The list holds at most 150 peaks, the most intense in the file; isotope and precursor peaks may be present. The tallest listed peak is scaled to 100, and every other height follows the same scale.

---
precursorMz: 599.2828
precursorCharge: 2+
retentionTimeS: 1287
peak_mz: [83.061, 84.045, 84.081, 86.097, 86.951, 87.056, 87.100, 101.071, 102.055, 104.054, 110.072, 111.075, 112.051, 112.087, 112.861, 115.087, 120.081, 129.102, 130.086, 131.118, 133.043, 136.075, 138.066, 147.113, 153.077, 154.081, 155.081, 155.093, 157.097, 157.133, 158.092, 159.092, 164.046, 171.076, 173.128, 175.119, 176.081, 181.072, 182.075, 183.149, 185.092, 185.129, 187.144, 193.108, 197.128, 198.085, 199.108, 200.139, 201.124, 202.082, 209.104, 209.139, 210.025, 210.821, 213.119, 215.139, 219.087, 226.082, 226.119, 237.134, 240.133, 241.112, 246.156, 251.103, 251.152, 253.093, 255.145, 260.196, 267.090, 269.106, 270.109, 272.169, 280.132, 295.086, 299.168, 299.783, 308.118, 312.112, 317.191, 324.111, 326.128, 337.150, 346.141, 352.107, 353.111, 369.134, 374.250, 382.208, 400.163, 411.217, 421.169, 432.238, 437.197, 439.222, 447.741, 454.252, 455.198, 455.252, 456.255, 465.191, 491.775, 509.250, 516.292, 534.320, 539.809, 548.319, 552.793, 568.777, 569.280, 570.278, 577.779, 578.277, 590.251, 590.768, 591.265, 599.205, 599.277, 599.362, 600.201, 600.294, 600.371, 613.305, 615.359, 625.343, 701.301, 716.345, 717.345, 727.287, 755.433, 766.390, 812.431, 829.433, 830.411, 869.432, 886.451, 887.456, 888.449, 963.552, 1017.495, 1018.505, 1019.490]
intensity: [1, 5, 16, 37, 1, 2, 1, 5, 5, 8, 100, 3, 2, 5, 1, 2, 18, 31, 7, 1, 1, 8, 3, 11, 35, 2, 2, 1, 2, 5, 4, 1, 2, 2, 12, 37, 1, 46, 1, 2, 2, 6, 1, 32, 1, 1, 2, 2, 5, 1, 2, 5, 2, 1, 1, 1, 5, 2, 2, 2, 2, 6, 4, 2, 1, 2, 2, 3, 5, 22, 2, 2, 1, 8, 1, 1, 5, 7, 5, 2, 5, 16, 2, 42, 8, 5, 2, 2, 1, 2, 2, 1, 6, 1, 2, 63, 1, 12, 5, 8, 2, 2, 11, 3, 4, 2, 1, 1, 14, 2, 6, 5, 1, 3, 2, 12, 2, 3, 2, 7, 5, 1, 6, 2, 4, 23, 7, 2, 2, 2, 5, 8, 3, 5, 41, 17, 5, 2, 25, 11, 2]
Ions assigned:
ion	m/z
H immonium	110.072
y4	454.252
b1	181.072
y8	886.451
L/I immonium	86.097
y1	175.119
a1	153.077
y9	1017.495
y6	716.345
F immonium	120.081
y8 M+1	887.456
y5	569.280
y4 M+1	455.252
y9 M+1	1018.505
y7	829.433
M immonium	104.054
b2	312.112
y6 M+1	717.345
R-NH3 immonium	112.087
y3	317.191
y4 M+2	456.255
b3	369.134
y8-NH3	869.432
y2	246.156
y1-NH3	158.092
H immonium M+1	111.075
precursor-NH3²⁺	590.768
precursor-NH3²⁺ M+1	591.265
int(HA)	209.104
y5 M+1	570.278
int(DH)	253.093
y9²⁺	509.250
a1 M+1	154.081
L/I immonium M+1	87.100
b1 M+1	182.075
int(FDH)	400.163
Shortlist: {"(carb)-HMGLFDHAAR": "almost certain"}
Calculated mass: 1196.5509 Da | Matched intensity: 54% | From protein: Isocitrate dehydrogenase [NAD] subunit alpha, mitochondrial (IDH3A, P50213) | Residues: 317-326 | Protein's organism: Homo sapiens | Measured neutral mass: 1196.551 Da

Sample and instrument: Taxonomy: Homo sapiens. Conditions of this sample: material: lung tissue; clinical group: lung squamous cell carcinoma tumor; method: label-free LC-MS/MS, Q Exactive, basic reversed-phase fractionation; fraction: bRPLC fraction 06. Digestion: trypsin. Fragmentation was done with HCD.